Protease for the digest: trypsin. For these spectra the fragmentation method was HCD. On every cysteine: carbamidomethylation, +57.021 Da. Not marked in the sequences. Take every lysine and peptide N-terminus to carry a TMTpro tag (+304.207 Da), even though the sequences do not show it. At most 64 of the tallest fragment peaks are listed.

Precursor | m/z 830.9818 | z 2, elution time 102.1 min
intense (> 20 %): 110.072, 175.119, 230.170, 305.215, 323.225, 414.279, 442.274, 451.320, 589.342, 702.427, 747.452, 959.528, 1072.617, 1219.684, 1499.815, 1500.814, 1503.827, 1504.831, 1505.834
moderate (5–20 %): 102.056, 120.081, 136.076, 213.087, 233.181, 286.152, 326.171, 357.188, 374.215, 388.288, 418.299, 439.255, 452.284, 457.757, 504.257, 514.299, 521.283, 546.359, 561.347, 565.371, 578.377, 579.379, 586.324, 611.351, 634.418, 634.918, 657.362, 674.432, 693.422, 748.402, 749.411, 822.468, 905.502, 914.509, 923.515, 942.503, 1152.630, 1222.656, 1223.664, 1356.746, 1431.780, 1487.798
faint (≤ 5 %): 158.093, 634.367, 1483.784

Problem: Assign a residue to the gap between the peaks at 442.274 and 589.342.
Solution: The separation is 147.068, consistent with phenylalanine (F) at residue mass 147.068.

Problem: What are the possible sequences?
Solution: {"HFIPDLLFAQR": "99%"}

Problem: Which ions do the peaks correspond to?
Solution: [(110.07, "H immonium"), (120.08, "F immonium"), (158.09, "y1-NH3"), (175.12, "y1"), (213.09, "internal PD"), (286.15, "y2-NH3"), (305.22, "tag ion"), (326.17, "internal IPD"), (357.19, "y3-NH3"), (374.22, "y3"), (414.28, "a1"), (439.26, "internal IPDL"), (442.27, "b1"), (457.76, "b5^2"), (504.26, "y4-NH3"), (514.30, "b6^2"), (521.28, "y4"), (561.35, "a2"), (586.32, "internal PDLLF"), (589.34, "b2"), (634.37, "y5"), (657.36, "internal PDLLFA"), (674.43, "a3"), (702.43, "b3"), (747.45, "y6"), (822.47, "parent-NH3^2"), (914.51, "b5"), (942.50, "y8-NH3"), (959.53, "y8"), (1072.62, "y9"), (1219.68, "y10")]